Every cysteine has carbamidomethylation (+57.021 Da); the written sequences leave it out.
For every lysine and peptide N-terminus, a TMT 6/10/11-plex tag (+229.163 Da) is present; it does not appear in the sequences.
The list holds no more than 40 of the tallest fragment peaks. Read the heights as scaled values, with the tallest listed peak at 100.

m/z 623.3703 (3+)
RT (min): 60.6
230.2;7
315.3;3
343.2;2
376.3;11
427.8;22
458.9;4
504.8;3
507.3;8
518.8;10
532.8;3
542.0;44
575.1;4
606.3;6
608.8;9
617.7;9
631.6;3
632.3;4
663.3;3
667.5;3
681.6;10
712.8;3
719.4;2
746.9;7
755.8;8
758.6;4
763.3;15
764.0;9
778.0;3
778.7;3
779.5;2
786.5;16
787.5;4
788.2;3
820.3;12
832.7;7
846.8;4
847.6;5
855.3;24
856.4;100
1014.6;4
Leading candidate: ITVNEVELLVMK and a sodium ion in place of a proton (+21.982 Da), position not fixed by the fragments
Reliability: 90%
Species: Homo sapiens
Observed mass: 1867.089 Da
Ion assignments:
230.2;7 = unassigned
315.3;3 = a1
343.2;2 = b1
376.3;11 = y1
427.8;22 = unassigned
458.9;4 = unassigned
504.8;3 = unassigned
507.3;8 = y2
518.8;10 = b7++
532.8;3 = unassigned
542.0;44 = y7++
575.1;4 = unassigned
606.3;6 = unassigned
608.8;9 = unassigned
617.7;9 = precursor-H2O+++
631.6;3 = unassigned
632.3;4 = unassigned
663.3;3 = unassigned
667.5;3 = unassigned
681.6;10 = b10++
712.8;3 = unassigned
719.4;2 = y4
746.9;7 = b11++
755.8;8 = unassigned
758.6;4 = unassigned
763.3;15 = y11++
764.0;9 = unassigned
778.0;3 = unassigned
778.7;3 = unassigned
779.5;2 = unassigned
786.5;16 = b5
787.5;4 = b5 13C
788.2;3 = unassigned
820.3;12 = unassigned
832.7;7 = y5
846.8;4 = unassigned
847.6;5 = unassigned
855.3;24 = unassigned
856.4;100 = unassigned
1014.6;4 = unassigned

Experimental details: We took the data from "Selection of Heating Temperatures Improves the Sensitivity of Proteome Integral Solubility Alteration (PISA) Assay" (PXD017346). Material from Homo sapiens was analysed. The study evaluates how the choice of heating temperatures affects the sensitivity of the proteome integral solubility alteration (PISA) thermal shift assay. Human cell line lysate was treated with a ligand (here 10 mM NAD) or control, heated at selected temperatures (52 and 54 °C), and the soluble fractions were compared by TMT-based quantitative proteomics. Digestion of the proteins employed trypsin. The mass spectrometer used was Orbitrap Fusion, with CID as the fragmentation method. Fragment m/z values are accurate only to about 0.5.